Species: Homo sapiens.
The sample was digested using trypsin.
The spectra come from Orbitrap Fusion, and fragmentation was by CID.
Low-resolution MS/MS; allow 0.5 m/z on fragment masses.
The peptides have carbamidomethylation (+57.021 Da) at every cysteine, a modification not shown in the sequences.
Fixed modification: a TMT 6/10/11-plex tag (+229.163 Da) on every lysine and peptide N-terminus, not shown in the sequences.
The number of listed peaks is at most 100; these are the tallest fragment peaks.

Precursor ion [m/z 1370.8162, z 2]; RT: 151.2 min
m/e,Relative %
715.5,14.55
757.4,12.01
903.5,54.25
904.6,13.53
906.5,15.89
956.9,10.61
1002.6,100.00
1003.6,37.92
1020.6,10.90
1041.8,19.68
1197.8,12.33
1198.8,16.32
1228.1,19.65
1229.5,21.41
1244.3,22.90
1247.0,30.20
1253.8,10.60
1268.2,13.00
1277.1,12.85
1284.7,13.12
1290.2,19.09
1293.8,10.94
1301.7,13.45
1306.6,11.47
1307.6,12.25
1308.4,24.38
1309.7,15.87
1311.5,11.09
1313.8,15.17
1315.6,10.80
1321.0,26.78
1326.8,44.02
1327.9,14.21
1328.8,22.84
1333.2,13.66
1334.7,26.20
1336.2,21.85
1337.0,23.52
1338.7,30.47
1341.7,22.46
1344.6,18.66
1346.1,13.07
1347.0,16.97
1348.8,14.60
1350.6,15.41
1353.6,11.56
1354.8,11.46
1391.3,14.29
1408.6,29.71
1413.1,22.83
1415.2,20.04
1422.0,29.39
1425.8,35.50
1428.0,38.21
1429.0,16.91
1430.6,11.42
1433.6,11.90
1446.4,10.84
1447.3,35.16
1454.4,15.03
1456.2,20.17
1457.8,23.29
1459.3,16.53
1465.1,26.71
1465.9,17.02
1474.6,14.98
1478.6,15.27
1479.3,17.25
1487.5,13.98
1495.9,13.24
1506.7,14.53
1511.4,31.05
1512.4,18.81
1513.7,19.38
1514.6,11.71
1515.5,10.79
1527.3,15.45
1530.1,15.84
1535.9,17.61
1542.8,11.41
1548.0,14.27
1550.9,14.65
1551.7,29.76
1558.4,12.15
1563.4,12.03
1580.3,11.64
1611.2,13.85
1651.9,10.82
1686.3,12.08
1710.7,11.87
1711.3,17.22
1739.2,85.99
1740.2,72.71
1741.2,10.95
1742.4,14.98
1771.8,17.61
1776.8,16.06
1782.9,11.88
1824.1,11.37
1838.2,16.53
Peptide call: AASQSTQVPTITEGVAAALLLLK (prob. 90%)
PTMs: only the fixed ones | Formula: C117[13C]8H216N28[15N]2O37 | Calculated monoisotopic mass: 2739.6152 Da | Error: +1.0 ppm | Bonds covered: 7 of 22 | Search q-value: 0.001 | From protein: Stalled ribosome sensor GCN1 (GCN1, Q92616) | Residues: 476-498 | Protein's organism: Homo sapiens | Precursor neutral mass: 2739.618 Da | Order not shown by the fragments: A1-Q7, P9-I11, G14-V15, A16-L19, L20-K23
What each peak is: 1002.6 b8, 1739.2 y15, 1740.2 y15 13C, 903.5 b7, 1326.8 y11, 1428.0 y12, 1003.6 b8 13C, 1041.8 y8, 1429.0 y12 13C, 1838.2 y16, 1313.8 b11, 715.5 y4, 1327.9 y11 13C, 904.6 b7 13C, 1197.8 y10, 757.4 b6-H2O